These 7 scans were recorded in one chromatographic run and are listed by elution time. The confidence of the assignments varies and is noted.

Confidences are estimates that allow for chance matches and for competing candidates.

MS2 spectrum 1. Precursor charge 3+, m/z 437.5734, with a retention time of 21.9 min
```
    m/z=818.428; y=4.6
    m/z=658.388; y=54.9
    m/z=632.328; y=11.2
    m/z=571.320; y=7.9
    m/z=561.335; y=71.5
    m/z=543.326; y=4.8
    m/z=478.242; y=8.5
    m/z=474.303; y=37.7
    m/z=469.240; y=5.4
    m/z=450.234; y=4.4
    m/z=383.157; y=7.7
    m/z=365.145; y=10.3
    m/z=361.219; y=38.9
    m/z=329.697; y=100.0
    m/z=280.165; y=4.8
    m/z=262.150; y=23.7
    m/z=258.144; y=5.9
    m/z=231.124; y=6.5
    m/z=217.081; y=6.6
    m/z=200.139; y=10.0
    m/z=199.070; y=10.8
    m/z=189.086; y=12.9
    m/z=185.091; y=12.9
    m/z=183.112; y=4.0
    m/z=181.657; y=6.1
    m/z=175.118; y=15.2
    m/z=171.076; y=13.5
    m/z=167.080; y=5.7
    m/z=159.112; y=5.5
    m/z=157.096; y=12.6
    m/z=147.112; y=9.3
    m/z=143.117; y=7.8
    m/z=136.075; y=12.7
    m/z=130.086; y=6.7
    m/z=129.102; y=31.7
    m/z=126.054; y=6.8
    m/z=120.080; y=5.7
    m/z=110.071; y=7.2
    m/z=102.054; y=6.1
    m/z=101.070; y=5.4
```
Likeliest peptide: NLKHSVDELQK
Probability correct: 0.90
Runners-up: none close
Neutral mass: 1309.698 Da
Assignments:
ion	m/z
imm. Q	101.070
imm. E	102.054
imm. H	110.071
y1-H2O	129.102
y1-NH3	130.086
y1	147.112
a2	200.139
y2-NH3	258.144
y8-H2O++	469.240
y8++	478.242
y5	632.328
y7	818.428

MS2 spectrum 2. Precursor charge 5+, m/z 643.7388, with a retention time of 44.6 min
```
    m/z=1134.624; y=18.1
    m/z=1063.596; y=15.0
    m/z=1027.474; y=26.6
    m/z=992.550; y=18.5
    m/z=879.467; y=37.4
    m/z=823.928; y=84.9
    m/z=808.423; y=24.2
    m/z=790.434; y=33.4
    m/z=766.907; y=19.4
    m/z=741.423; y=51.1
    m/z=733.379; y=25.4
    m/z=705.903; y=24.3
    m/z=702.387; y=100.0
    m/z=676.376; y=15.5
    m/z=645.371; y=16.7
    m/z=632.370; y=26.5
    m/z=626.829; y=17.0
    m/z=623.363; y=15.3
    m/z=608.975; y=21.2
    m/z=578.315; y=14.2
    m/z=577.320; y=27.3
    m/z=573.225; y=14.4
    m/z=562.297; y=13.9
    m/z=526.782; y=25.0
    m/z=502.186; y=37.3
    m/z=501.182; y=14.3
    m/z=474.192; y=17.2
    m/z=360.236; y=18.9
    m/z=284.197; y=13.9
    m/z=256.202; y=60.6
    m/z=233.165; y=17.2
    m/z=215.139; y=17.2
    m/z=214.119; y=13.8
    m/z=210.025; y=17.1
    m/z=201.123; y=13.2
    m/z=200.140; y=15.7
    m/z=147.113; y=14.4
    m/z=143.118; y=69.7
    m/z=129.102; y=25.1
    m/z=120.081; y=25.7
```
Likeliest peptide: LEGEIKVPDVDISSPGINVEAPDIHM[Oxidation]KAPK
Probability correct: 0.60
Runners-up: none close
Neutral mass: 3213.658 Da
Assignments:
ion	m/z
y1-H2O	129.102
y1	147.113
a2	215.139
y9++	526.782
y10++	562.297
y16+++	578.315
y11++	626.829
y13++	733.379

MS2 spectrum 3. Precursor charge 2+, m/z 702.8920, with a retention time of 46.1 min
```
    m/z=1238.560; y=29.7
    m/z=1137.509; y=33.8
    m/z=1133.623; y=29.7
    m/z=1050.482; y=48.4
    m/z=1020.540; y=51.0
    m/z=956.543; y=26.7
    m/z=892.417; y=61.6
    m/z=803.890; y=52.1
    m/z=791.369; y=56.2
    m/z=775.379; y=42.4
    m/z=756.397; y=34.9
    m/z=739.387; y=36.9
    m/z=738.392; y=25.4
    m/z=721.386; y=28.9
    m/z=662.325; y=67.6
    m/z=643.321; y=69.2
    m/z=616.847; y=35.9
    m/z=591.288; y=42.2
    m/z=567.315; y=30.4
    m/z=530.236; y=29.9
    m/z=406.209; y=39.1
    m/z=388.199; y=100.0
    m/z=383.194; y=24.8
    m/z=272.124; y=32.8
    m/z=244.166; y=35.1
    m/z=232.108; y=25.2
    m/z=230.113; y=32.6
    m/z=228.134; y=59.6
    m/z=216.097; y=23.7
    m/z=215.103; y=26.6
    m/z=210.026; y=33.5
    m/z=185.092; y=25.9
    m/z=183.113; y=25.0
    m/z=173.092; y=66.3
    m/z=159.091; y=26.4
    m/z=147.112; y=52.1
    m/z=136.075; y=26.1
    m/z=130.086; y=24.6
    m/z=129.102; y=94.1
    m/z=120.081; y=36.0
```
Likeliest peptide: TAVLDAIDALM[Oxidation]KK
Probability correct: 0.90
Runners-up: none close
Neutral mass: 1403.769 Da
Assignments:
ion	m/z
y1-H2O	129.102
y1-NH3	130.086
y1	147.112
b2	173.092
a3	244.166
y10++	567.315
y11++	616.847
y6	721.386
y9-CH4SO	956.543
y9	1020.540
y10	1133.623

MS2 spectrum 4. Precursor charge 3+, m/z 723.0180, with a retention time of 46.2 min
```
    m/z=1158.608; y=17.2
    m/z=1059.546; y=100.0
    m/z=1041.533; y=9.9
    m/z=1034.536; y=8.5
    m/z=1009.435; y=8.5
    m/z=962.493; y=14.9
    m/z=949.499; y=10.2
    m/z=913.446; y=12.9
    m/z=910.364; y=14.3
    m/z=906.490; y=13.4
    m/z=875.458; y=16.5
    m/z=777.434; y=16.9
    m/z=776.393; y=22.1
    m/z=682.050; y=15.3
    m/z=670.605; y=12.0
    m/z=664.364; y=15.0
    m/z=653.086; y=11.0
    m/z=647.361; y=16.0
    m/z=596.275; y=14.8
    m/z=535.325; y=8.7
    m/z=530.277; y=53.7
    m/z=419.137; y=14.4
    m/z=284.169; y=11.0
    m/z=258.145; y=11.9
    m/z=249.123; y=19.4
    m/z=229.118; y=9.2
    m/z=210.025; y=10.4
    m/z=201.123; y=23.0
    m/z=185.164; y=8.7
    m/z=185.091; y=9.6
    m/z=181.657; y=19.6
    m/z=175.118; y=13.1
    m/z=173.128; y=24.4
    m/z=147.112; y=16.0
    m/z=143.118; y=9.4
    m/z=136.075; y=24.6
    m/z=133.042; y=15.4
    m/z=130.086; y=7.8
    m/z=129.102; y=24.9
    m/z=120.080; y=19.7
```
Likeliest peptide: EFC[Carbamidomethyl]TDSGLVVPSVSYELHK
Probability correct: 0.90
Runners-up: none close
Neutral mass: 2166.032 Da
Assignments:
ion	m/z
imm. F	120.080
y1-H2O	129.102
y1-NH3	130.086
imm. C(cam)	133.042
imm. Y	136.075
y1	147.112
int. PS	185.091
a2	249.123
int. SGL	258.145
y2	284.169
b3-H2O	419.137
y9++	530.277
y6	776.393
y7	875.458
b8	910.364
y8	962.493
b9	1009.435
y9-H2O	1041.533
y9	1059.546
y10	1158.608

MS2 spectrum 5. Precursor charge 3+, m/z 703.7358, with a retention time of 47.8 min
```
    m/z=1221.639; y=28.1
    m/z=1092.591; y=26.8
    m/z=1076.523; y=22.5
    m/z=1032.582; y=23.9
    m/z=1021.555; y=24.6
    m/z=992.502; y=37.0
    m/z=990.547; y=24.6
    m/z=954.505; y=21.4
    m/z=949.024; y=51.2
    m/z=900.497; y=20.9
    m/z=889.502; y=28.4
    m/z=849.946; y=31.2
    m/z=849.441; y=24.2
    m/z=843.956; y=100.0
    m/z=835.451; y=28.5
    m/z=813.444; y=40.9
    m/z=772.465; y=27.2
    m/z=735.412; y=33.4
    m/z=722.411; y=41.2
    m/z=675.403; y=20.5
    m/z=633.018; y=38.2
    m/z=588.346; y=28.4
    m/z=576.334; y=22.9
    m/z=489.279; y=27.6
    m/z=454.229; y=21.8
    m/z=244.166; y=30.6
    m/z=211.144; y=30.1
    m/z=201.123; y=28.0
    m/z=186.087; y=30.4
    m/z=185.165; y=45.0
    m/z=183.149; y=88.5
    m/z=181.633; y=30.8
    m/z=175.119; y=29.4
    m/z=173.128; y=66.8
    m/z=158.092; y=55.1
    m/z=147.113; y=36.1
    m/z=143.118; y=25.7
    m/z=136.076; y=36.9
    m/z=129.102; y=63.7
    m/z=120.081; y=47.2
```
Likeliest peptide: LVPINEGGTTELLNKEILR
Probability correct: 0.90
Runners-up: none close
Neutral mass: 2108.186 Da
Assignments:
ion	m/z
y1-NH3	158.092
y1	175.119
a2	185.165
int. PINE	454.229
y17+++	633.018
y13++	722.411
y6	772.465
y15++	843.956
y16++	900.497
y17++	949.024
Probable co-eluting peptide: IKAEYEGDGIPTVFVSVAGR, 3+, precursor 703.38. Ions: y5 489.279, y6 588.346, y7 735.412, y10 1032.582, b10 1076.523

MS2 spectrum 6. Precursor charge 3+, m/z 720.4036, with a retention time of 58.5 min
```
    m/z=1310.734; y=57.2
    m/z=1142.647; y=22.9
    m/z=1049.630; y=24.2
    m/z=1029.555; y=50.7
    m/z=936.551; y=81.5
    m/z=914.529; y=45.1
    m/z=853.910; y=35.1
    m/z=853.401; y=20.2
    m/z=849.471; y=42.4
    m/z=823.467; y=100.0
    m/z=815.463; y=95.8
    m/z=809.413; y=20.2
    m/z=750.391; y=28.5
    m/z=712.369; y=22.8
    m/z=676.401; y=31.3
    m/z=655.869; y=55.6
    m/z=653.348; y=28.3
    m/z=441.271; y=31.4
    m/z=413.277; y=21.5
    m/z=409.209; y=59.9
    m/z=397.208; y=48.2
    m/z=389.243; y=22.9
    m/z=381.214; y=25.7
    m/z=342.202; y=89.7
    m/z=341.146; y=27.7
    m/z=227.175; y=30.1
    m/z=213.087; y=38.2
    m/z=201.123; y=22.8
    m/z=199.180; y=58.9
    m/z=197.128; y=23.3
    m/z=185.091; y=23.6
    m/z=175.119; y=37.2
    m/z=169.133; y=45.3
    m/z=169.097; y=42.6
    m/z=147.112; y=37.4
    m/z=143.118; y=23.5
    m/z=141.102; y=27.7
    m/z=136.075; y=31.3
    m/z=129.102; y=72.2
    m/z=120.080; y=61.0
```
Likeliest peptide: LIDVPDPVPALDVGQQLEIK
Probability correct: 0.99
Runners-up: none close
Neutral mass: 2158.189 Da
Assignments:
ion	m/z
y1-H2O	129.102
int. PA-CO	141.102
y1	147.112
int. PA	169.097
int. VP-CO	169.133
int. PD-CO	185.091
int. VP	197.128
a2	199.180
int. PD	213.087
b2	227.175
b3	342.202
y3	389.243
int. PALD	397.208
int. VPDP	409.209
a4	413.277
b4	441.271
b6	653.348
y12++	655.869
y7	815.463
b8	849.471
y8	914.529
y9	1029.555
y10	1142.647
y12	1310.734

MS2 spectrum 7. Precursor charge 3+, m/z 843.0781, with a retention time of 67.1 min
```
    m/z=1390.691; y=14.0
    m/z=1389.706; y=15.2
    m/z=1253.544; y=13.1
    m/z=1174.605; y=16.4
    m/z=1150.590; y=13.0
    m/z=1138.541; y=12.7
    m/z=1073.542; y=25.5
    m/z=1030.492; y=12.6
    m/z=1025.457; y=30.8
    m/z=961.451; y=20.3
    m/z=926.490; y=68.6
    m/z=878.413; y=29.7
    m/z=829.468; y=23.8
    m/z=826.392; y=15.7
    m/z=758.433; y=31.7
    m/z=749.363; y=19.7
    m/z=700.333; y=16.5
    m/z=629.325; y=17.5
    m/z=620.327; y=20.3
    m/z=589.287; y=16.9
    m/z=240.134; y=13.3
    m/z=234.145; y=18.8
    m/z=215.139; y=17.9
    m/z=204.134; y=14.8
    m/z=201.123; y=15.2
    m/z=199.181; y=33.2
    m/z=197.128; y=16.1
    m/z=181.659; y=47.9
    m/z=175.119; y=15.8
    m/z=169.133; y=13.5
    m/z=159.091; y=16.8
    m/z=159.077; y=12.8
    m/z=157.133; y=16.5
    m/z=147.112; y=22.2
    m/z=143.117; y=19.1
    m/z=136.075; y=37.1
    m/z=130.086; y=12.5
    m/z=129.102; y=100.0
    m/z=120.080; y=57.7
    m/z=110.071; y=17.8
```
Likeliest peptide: LLEDRVAEFTTNLM[Oxidation]EEEEKSK
Probability correct: 0.99
Runners-up: none close
Neutral mass: 2526.212 Da
Assignments:
ion	m/z
imm. F	120.080
y1-H2O	129.102
y1-NH3	130.086
y1	147.112
a2	199.181
y2	234.145
y5	620.327
b11-H2O++	629.325
y6	749.363
y7	878.413
b8	926.490
y8-CH4SO	961.451
y8	1025.457
b9	1073.542
y9	1138.541
b10	1174.605
b12	1389.706

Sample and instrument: The sample was sourced from Mus musculus. Sample conditions: material: keratinocytes; genotype: Cre-inducible TurboID-MAP3K1 transgenic. Peptides were produced with trypsin as the protease. Which instrument and fragmentation? Orbitrap Eclipse and HCD.